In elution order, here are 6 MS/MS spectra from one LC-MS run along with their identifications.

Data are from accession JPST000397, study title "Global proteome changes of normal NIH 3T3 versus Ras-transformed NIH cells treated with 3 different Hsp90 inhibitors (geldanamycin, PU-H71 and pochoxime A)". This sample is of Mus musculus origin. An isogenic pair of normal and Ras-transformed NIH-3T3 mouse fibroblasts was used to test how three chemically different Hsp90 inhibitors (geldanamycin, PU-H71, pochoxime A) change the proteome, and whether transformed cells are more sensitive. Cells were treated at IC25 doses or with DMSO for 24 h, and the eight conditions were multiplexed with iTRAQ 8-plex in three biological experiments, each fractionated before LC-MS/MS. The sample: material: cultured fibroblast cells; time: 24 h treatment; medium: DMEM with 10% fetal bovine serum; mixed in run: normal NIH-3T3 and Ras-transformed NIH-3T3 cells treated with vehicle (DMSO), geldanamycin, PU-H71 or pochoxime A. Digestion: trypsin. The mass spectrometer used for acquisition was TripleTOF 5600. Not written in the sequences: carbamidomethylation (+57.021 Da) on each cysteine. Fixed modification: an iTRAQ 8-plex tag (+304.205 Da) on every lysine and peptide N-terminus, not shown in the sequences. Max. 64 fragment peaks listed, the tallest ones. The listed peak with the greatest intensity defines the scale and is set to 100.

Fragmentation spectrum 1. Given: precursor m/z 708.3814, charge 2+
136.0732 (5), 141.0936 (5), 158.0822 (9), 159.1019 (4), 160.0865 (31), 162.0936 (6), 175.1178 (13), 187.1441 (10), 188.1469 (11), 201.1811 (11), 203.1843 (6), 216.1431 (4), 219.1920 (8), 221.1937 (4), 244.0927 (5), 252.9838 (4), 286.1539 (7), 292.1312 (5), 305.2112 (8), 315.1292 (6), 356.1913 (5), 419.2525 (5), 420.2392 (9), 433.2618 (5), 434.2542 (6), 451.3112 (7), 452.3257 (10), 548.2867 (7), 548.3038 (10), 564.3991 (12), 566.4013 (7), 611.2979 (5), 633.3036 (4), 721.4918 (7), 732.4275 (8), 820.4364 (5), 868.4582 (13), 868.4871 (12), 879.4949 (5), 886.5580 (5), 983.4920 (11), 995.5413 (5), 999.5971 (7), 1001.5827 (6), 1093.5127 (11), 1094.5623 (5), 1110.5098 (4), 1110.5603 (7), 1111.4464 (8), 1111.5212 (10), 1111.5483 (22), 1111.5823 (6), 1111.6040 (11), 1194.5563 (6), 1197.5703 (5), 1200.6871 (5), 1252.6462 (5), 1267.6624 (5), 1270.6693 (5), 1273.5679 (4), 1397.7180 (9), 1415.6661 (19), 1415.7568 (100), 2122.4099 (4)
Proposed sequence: QDIAFAYQR, 90%
Monoisotopic mass: 1414.7512 Da
Mass error: -2.1 ppm
Backbone bonds with an ion: 5 of 8
Assignments:
136.0732 → imm. Y
175.1178 → y1
286.1539 → y2-NH3
305.2112 → tag ion
548.3038 → b2
732.4275 → b4
868.4582 → y7
879.4949 → b5
983.4920 → y8
1415.7568 → prec

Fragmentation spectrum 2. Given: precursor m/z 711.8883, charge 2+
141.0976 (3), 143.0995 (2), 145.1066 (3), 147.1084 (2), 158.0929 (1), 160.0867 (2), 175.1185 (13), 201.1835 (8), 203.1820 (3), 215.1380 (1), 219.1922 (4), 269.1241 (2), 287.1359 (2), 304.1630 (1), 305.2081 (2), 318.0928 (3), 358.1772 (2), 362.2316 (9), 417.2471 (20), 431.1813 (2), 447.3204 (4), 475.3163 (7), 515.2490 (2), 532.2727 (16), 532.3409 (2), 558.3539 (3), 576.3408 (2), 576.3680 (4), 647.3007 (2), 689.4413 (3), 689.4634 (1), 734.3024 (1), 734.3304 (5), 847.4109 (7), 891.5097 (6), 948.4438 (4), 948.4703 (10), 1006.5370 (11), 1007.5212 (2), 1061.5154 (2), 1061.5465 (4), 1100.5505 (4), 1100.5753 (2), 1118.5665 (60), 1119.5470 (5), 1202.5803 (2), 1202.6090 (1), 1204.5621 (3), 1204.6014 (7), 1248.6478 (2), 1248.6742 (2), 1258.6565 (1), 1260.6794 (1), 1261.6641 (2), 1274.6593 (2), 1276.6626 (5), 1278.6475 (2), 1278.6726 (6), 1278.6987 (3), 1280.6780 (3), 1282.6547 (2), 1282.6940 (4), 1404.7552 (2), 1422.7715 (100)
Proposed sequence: GLTLSDDLER, 99%
Monoisotopic mass: 1421.7669 Da
Mass error: -3.4 ppm
Backbone bonds with an ion: 9 of 9
Assignments:
158.0929 → y1-NH3
175.1185 → y1
287.1359 → y2-NH3
304.1630 → y2
318.0928 → SDD internal
362.2316 → b1
417.2471 → y3
447.3204 → a2
475.3163 → b2
515.2490 → y4-NH3
532.2727 → y4
558.3539 → b3-H2O
576.3680 → b3
647.3007 → y5
689.4413 → b4
734.3304 → y6
847.4109 → y7
891.5097 → b6
948.4703 → y8
1006.5370 → b7
1061.5465 → y9
1248.6742 → b9
1422.7715 → prec

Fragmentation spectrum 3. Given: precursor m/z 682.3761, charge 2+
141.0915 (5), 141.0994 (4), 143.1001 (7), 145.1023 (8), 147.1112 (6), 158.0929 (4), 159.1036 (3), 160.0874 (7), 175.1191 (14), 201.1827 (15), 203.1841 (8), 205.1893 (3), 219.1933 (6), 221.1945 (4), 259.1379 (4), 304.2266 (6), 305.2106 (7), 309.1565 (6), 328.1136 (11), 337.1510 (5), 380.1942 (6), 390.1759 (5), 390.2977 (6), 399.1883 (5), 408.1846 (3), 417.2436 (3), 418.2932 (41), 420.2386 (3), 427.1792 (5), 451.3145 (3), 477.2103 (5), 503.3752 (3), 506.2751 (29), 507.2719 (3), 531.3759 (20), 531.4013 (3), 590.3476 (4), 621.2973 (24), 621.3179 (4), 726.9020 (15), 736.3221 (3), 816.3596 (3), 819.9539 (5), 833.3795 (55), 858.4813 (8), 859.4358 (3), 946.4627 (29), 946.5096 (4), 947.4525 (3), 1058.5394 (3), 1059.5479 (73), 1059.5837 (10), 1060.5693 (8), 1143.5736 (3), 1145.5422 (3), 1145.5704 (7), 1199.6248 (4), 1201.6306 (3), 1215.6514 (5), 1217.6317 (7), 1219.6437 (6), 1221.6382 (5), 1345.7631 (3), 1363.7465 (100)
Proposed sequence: LIPDDVMTR, 99%
Monoisotopic mass: 1362.7484 Da
Mass error: -7.9 ppm
Backbone bonds with an ion: 6 of 8
Assignments:
158.0929 → y1-NH3
175.1191 → y1
259.1379 → y2-NH3
305.2106 → tag ion
328.1136 → PDD internal
390.1759 → y3-NH3
390.2977 → a1
408.1846 → y7-H2O++
418.2932 → b1
427.1792 → PDDV internal
503.3752 → a2
506.2751 → y4
531.3759 → b2
621.2973 → y5
736.3221 → y6
816.3596 → y7-NH3
833.3795 → y7
858.4813 → b5
946.4627 → y8
1363.7465 → prec

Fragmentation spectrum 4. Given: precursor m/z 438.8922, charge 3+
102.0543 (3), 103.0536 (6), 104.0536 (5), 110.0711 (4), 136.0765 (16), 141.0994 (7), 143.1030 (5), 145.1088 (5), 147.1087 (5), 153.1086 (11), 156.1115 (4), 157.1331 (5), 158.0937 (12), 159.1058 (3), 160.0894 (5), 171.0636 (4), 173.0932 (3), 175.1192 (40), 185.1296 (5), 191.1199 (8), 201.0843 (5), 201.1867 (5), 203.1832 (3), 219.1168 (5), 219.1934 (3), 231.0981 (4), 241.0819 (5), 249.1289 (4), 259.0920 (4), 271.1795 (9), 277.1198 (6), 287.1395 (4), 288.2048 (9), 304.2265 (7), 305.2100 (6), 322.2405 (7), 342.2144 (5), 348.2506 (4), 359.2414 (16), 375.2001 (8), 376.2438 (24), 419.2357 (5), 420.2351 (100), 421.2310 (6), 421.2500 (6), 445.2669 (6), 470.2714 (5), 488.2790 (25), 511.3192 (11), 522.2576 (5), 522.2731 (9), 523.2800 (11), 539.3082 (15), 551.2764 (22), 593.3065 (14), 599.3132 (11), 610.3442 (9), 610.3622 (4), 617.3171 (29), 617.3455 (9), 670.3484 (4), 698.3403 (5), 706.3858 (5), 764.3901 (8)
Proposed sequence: DMFEEALR, 99%
Monoisotopic mass: 1313.6592 Da
Mass error: -3.4 ppm
Backbone bonds with an ion: 7 of 7
Assignments:
102.0543 → imm. E
104.0536 → imm. M
158.0937 → y1-NH3
175.1192 → y1
201.0843 → EA internal
231.0981 → EE-CO internal
241.0819 → EE-H2O internal
259.0920 → EE internal
271.1795 → y2-NH3
288.2048 → y2
305.2100 → tag ion
342.2144 → y3-NH3
359.2414 → y3
420.2351 → b1
470.2714 → y4-H2O
488.2790 → y4
523.2800 → a2
551.2764 → b2
599.3132 → y5-H2O
617.3171 → y5
670.3484 → a3
698.3403 → b3
764.3901 → y6

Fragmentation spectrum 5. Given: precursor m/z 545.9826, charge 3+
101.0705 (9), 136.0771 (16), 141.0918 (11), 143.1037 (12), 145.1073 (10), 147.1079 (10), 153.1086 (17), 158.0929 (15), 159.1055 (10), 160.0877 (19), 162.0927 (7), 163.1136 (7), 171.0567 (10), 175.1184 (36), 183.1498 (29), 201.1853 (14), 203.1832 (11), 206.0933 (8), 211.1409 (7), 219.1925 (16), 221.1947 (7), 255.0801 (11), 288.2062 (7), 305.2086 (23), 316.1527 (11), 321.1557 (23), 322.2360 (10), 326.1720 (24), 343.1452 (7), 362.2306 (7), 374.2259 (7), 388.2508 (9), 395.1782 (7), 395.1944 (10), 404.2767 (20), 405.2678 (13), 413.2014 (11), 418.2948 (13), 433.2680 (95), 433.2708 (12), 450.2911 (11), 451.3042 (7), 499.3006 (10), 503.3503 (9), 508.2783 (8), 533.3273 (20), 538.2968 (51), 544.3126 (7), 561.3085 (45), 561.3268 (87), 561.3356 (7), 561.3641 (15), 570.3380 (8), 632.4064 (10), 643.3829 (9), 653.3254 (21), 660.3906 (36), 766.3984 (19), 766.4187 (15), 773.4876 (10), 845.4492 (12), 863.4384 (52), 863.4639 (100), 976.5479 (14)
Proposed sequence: QQVLPLDSIYR, 99%
Monoisotopic mass: 1634.9299 Da
Mass error: -2.4 ppm
Backbone bonds with an ion: 8 of 10
Assignments:
101.0705 → imm. Q
136.0771 → imm. Y
158.0929 → y1-NH3
175.1184 → y1
316.1527 → LDS internal
321.1557 → y2-NH3
326.1720 → PLD internal
413.2014 → PLDS internal
433.2708 → b1
533.3273 → a2
538.2968 → y4
544.3126 → b2-NH3
561.3268 → b2
632.4064 → a3
643.3829 → b3-NH3
653.3254 → y5
660.3906 → b3
766.4187 → y6
773.4876 → b4
845.4492 → y7-H2O
863.4639 → y7
976.5479 → y8

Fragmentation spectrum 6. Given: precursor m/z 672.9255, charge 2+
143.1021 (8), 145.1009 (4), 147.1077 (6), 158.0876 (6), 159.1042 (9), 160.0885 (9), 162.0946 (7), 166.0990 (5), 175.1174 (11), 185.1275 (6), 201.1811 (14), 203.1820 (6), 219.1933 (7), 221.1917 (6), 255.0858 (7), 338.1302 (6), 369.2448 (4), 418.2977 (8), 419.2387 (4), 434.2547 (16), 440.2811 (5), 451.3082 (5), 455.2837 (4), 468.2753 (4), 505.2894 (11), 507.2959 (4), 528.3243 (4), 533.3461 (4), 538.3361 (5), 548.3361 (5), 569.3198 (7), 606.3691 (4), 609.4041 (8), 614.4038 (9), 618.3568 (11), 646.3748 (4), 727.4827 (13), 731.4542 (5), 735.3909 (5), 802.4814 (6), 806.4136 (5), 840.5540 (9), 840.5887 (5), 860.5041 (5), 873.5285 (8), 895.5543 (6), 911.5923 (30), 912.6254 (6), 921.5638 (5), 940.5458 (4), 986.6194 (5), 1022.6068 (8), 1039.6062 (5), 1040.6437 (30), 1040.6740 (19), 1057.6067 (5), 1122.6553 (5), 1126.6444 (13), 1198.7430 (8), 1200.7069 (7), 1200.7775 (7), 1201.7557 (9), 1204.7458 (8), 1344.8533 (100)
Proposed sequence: EALLAALALR, 99%
Monoisotopic mass: 1343.8443 Da
Mass error: -5.9 ppm
Backbone bonds with an ion: 8 of 9
Assignments:
175.1174 → y1
369.2448 → ALLA internal
434.2547 → b1
505.2894 → b2
614.4038 → y6
727.4827 → y7
731.4542 → b4
802.4814 → b5
840.5540 → y8
873.5285 → b6
911.5923 → y9
986.6194 → b7